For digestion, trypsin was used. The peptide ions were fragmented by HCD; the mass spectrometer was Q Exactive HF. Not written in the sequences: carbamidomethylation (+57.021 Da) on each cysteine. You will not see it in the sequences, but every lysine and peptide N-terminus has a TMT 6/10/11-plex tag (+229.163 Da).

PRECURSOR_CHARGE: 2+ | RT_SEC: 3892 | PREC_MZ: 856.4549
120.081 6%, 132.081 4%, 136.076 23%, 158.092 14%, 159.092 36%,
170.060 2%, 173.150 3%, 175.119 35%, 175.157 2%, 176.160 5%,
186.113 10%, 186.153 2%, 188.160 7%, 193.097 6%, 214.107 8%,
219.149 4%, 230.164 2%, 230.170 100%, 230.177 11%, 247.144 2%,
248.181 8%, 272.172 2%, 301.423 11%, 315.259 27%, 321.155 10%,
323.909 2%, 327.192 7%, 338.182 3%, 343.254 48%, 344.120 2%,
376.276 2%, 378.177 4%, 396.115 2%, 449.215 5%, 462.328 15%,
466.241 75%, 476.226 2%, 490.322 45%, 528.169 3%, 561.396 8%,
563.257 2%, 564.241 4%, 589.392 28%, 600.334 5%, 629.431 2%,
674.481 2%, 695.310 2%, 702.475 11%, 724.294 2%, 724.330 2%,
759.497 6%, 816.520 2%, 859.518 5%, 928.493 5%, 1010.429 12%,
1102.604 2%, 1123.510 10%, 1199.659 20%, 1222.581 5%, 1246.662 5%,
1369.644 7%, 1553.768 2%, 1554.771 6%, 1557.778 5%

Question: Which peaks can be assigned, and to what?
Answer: 175.119 is y1, 338.182 is y2, 466.241 is y4, 695.310 is y6, 1010.429 is y10, 1123.510 is y11, 1222.581 is y12, 1369.644 is y13, 343.254 is b1, 490.322 is b2, 589.392 is b3, 702.475 is b4, 759.497 is b5, 816.520 is b6, 1246.662 is b10, 158.092 is y1-17, 321.155 is y2-17, 378.177 is y3-17, 449.215 is y4-17, 563.257 is y5-18, 564.241 is y5-17, 315.259 is a1, 462.328 is a2, 561.396 is a3, 674.481 is a4, 219.149 is internal-FV-28, 247.144 is internal-FV, 344.120 is internal-NND, 120.081 is imm(F), 136.076 is imm(Y), 230.170 is intact tag

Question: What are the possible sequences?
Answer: LFVIGGSNNDAGYR (confidence 99%)

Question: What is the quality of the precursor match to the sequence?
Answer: +3.5 ppm, based on a calculated m/z of 856.4519.

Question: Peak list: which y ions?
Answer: y1, y2, y4, y6, y10, y11, y12 and y13.

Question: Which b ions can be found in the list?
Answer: b1, b2, b3, b4, b5, b6 and b10.